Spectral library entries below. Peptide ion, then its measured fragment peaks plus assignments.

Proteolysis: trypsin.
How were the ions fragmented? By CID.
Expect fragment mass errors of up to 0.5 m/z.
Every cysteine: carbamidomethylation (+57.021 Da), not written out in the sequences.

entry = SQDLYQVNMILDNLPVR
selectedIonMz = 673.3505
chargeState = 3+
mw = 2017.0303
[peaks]
'371.22' '54' "y3"
'381.86' '10'
'382.96' '16'
'383.90' '34'
'384.90' '15'
'540.31' '12' "b9 2+"
'591.20' '10'
'592.98' '13' "y10 2+"
'596.94' '36' "b10 2+"
'598.13' '16'
'607.32' '12' "b5"
'637.21' '11'
'642.15' '13'
'646.63' '11'
'648.34' '12'
'652.62' '18'
'653.43' '29' "b11 2+"
'655.30' '36'
'656.03' '14'
'660.90' '11'
'661.64' '18'
'664.11' '26'
'664.78' '17'
'706.39' '21' "y12 2+"
'713.32' '31' "y6"
'714.43' '14' "y6 13C"
'768.13' '11' "b13 2+"
'788.15' '11' "y13 2+"
'807.13' '11'
'810.63' '12'
'824.54' '100' "b14 2+"
'825.35' '17'
'826.44' '49' "y7"
'827.46' '18' "y7 13C"
'834.34' '15' "b7"
'895.16' '11'
'948.49' '12' "b8"
'1079.43' '24' "b9"
'1080.46' '12' "b9 13C"
'1192.54' '12' "b10"
How sure: 99%